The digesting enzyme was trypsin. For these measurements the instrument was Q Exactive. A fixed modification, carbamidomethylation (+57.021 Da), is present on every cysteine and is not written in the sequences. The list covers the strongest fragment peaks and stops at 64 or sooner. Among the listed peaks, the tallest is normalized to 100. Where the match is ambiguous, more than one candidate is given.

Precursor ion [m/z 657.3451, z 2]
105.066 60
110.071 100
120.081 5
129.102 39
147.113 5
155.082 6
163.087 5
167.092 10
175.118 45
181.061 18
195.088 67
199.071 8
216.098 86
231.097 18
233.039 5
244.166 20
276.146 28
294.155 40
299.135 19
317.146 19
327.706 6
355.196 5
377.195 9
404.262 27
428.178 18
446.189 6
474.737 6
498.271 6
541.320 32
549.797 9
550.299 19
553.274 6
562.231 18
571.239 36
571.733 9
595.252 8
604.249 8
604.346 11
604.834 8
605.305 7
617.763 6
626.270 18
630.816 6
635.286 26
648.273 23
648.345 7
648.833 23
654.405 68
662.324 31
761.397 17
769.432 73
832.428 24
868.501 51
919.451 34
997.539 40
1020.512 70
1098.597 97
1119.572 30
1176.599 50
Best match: SQTEVDLHTKR (secure)
Modifications: none | Molecular formula: C54H92N18O20 | Precursor mass error: +1.6 ppm | Share of listed intensity explained: 48% | Cleavages seen: 8 of 10 | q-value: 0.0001 | Measured neutral mass: 1312.676 Da
Peak labels: 110.071 -> H immonium, 175.118 -> y1, 199.071 -> b2-NH3, 216.098 -> b2, 231.097 -> TE internal, 299.135 -> b3-H2O, 317.146 -> b3, 327.706 -> y5 2+, 404.262 -> y3, 428.178 -> b4-H2O, 446.189 -> b4, 541.320 -> y4, 549.797 -> y9 2+, 648.345 -> p-H2O 2+, 648.833 -> p-NH3 2+, 654.405 -> y5, 769.432 -> y6, 868.501 -> y7, 997.539 -> y8, 1098.597 -> y9